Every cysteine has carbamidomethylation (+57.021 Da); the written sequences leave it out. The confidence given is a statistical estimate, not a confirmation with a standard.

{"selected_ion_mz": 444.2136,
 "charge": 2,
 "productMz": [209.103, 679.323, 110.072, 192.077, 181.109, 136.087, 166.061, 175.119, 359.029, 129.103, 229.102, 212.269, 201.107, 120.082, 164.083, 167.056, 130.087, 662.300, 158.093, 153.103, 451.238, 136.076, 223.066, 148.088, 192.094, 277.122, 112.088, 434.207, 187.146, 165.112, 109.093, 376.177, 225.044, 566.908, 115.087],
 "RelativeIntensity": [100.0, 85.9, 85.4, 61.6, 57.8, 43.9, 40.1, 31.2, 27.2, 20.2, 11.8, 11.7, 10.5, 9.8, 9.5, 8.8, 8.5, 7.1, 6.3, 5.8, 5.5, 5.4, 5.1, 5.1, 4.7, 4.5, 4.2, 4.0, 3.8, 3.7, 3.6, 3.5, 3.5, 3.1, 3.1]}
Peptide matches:
* AHPMFER	medium, 65%
Peak annotations: imm. H (110.072), imm. R-NH3 (112.088), imm. F (120.082), y1-NH3 (158.093), y1 (175.119), a2 (181.109), internal PM-CO (201.107), b2 (209.103), internal PM (229.102), y3-NH3 (434.207), y3 (451.238), y5-NH3 (662.300), y5 (679.323)

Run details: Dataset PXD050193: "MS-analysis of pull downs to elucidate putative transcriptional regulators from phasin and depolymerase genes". The sample derives from Cupriavidus necator H16. The sample: strain: Re2058/pCB113 (derived from H16); material: promoter pull-down eluate from crude protein extract; medium: mineral salts medium with canola oil and urea; treatment: promoter DNA pull-down. Digested with trypsin. Tandem mass spectra were obtained on Q Exactive HF. Multiply charged fragments may be listed at their singly charged m/z, since the data were charge-deconvoluted.